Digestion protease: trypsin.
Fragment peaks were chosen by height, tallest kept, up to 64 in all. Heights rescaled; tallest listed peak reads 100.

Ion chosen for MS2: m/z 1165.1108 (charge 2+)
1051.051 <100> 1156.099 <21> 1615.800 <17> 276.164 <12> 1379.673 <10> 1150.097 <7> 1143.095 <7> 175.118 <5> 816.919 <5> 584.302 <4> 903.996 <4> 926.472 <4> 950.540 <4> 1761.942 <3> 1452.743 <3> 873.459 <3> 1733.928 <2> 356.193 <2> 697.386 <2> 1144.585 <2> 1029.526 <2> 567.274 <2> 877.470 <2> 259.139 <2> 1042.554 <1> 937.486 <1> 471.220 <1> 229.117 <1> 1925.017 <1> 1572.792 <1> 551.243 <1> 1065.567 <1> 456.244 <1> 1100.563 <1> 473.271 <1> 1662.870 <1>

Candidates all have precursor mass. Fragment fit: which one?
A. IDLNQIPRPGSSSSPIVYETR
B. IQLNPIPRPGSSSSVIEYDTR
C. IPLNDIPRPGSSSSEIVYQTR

Answer: A
Count of matched b and y ions: 17 for A, 2 for B and 2 for C.

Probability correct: 99%
What each peak is:
175.12 y1 +R
276.16 y2 +T
877.47 y7
1379.67 y13
816.92 y15++ +PR
873.46 y16++ +I
937.49 y17++ +Q
1051.05 y19++ +LN
229.12 b2 +ID
456.24 b4 +LN
584.30 b5 +Q
697.39 b6 +I
950.54 b8 +PR
1452.74 b14
1662.87 b16 +PI
1761.94 b17 +V
1925.02 b18 +Y
259.14 y2-NH3
551.24 y4-NH3
1615.80 y15-NH3
567.27 b5-NH3
1156.10 precursor-H2O++
356.19 internal LNQ
471.22 internal DLNQ
473.27 internal PIVY